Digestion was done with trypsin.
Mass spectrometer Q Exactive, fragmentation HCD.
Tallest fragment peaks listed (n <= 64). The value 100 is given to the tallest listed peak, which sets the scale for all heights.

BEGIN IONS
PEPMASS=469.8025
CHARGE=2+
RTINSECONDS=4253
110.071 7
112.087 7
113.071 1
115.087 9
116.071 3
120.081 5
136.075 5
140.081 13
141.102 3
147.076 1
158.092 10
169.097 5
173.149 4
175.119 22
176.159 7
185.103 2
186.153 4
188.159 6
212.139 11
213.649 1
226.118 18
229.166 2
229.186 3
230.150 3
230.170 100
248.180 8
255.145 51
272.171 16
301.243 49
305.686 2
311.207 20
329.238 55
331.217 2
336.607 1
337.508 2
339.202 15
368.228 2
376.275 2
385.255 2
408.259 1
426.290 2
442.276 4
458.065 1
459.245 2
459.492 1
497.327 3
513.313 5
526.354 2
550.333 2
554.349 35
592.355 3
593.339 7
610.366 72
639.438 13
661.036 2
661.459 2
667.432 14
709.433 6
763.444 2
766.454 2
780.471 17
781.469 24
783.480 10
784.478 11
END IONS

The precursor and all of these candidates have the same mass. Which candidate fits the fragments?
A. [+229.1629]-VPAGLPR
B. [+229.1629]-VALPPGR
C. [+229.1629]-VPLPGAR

Answer A: [+229.1629]-VPAGLPR. Looking at matched b and y ions, we get 12 for A, 4 for B and 6 for C.

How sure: firm
Peak assignments:
175.12,y1+
272.17,y2+
385.26,y3+
442.28,y4+
513.31,y5+
610.37,y6+
305.69,y6++
329.24,b1+
426.29,b2+
497.33,b3+
554.35,b4+
667.43,b5+
158.09,y1-NH3+
255.15,y2-NH3+
368.23,y3-NH3+
593.34,y6-NH3+
301.24,a1+
526.35,a4+
639.44,a5+
141.10,int PA-CO
169.10,int PA
226.12,int PAG
339.20,int PAGL
112.09,immonium R-NH3
230.17,tag ion